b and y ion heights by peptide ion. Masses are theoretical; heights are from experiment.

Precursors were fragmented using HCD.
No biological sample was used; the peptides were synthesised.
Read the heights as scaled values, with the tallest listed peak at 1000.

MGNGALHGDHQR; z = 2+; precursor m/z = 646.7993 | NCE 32
175.119(179) <y1>,
189.069(53) <b2>,
303.112(42) <b3>,
303.178(116) <y2>,
360.134(74) <b4>,
375.176(253) <y6^2>,
431.171(74) <b5>,
431.718(137) <y7^2>,
440.236(737) <y3>,
467.236(84) <y8^2>,
495.747(221) <y9^2>,
544.255(95) <b6>,
552.768(179) <y10^2>,
555.263(116) <y4>,
581.279(326) <y11^2>,
612.285(811) <y5>,
681.314(189) <b7>,
738.335(32) <b8>,
749.344(1000) <y6>,
853.362(200) <b9>,
862.428(432) <y7>,
933.465(105) <y8>,
990.486(158) <y9>,
1104.529(42) <y10>,
1118.480(42) <b11>,
1161.551(74) <y11>

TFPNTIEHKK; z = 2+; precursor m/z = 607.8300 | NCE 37
147.113(388) <y1>,
249.123(239) <b2>,
275.208(224) <y2>,
412.267(507) <y3>,
435.246(75) <y7^2>,
483.772(791) <y8^2>,
541.309(239) <y4>,
654.393(90) <y5>,
755.441(463) <y6>,
869.484(642) <y7>,
966.537(1000) <y8>

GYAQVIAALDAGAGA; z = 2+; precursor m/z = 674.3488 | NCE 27
147.076(1000) <y2>,
218.114(310) <y3>,
221.092(370) <b2>,
275.135(410) <y4>,
292.129(350) <b3>,
346.172(410) <y5>,
420.188(350) <b4>,
461.199(610) <y6>,
519.256(680) <b5>,
574.283(880) <y7>,
632.340(630) <b6>,
645.320(440) <y8>,
703.377(470) <b7>,
716.357(710) <y9>,
774.414(550) <b8>,
829.441(200) <y10>,
887.499(340) <b9>,
1002.525(190) <b10>,
1073.563(100) <b11>,
1130.584(210) <b12>